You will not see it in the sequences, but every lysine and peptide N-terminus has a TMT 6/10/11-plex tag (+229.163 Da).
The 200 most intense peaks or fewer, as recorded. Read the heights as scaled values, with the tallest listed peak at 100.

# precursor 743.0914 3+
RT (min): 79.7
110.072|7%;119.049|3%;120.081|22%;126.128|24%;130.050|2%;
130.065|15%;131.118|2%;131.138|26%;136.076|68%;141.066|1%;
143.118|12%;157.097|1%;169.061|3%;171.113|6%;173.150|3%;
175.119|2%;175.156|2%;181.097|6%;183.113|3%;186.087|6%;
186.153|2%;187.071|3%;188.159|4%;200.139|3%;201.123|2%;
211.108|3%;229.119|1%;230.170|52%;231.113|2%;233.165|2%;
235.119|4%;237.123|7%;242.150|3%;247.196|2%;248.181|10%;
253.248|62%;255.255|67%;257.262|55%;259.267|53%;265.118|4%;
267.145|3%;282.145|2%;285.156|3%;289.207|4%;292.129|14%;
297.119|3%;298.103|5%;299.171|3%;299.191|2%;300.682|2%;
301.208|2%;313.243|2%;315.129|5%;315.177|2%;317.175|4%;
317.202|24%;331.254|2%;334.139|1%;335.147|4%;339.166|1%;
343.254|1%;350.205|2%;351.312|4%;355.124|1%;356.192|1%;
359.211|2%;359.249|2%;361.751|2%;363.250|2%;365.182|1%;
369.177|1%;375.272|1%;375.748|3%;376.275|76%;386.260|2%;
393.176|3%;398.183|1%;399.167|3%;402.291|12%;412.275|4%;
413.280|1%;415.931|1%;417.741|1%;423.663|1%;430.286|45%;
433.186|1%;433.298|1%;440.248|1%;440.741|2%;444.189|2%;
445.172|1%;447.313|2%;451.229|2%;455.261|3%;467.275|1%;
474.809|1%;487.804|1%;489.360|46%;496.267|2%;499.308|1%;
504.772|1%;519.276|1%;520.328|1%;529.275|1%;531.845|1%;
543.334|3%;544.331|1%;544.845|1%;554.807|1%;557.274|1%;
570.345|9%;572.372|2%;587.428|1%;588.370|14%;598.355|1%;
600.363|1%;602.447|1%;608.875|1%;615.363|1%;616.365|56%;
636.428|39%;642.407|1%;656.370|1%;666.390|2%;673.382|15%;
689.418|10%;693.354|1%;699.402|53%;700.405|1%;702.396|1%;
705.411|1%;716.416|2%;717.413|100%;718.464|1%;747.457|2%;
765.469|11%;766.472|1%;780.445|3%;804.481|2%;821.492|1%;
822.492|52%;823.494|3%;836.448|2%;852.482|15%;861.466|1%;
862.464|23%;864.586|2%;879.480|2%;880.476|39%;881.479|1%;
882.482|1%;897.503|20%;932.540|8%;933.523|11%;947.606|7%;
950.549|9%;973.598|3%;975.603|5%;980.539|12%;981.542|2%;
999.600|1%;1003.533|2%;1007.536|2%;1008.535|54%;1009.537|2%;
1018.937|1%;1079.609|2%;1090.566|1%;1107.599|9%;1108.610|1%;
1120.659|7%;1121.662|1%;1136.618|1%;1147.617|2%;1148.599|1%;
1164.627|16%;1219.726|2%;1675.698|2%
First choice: SLWTYQVGLQGEFLK
Estimated confidence: confident
Modified residues: only the fixed ones
Molecular formula: C100[13C]8H165N21[15N]2O27
Calculated monoisotopic mass: 2226.2454 Da
Mass error: +3.1 ppm
Bonds covered: 14 of 14
From protein: Beta-galactosidase (KIW84_071897, A0A9D4VLY0)
Location: 620-634
Order not shown by the fragments: none
Peak identities: 120.081 = imm F | 126.128 = reporter | 131.138 = reporter | 136.076 = imm Y | 143.118 = internal GL-CO | 157.097 = internal VG | 169.061 = internal GE-H2O | 171.113 = internal GL | 186.087 = internal QG | 187.071 = internal GE | 230.170 = cleaved tag | 237.123 = internal TY-CO | 242.150 = internal LQ | 265.118 = internal TY | 285.156 = internal QVG | 289.207 = a1 | 292.129 = internal YQ | 297.119 = internal QGE-H2O | 299.171 = internal GLQ | 315.129 = internal QGE | 317.202 = b1 | 334.139 = internal GEF | 356.192 = internal GLQG | 359.249 = y1-NH3 | 376.275 = y1 | 393.176 = internal TYQ | 402.291 = a2 | 412.275 = b2-H2O | 413.280 = b2-H2O M+1 | 430.286 = b2 | 489.360 = y2 | 588.370 = a3 | 598.355 = b3-H2O | 616.365 = b3 | 636.428 = y3 | 689.418 = a4 | 699.402 = b4-H2O | 700.405 = b4-H2O M+1 | 717.413 = b4 | 747.457 = y4-H2O | 765.469 = y4 | 766.472 = y4 M+1 | 804.481 = y5-H2O | 822.492 = y5 | 823.494 = y5 M+1 | 852.482 = a5 | 862.464 = b5-H2O | 880.476 = b5 | 881.479 = b5 M+1 | 882.482 = b5 M+2 | 932.540 = y6-H2O | 933.523 = y6-NH3 | 950.549 = y6 | 980.539 = a6 | 981.542 = a6 M+1 | 1008.535 = b6 | 1009.537 = b6 M+1 | 1079.609 = a7 | 1107.599 = b7 | 1108.610 = b7 M+1 | 1120.659 = y8 | 1121.662 = y8 M+1 | 1164.627 = b8 | 1219.726 = y9

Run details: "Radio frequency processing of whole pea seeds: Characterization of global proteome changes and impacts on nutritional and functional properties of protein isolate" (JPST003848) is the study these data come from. Sample origin: Lathyrus oleraceus subsp. oleraceus. Yellow pea seeds were treated with radio frequency processing and the protein isolate was analysed by TMT-labelled global proteomics. Runs are fractions of two TMT plexes; the mixed conditions are labelled within each run. Conditions of this sample: material: seed protein isolate. Digestion was done with trypsin. The peptides were measured on Q Exactive.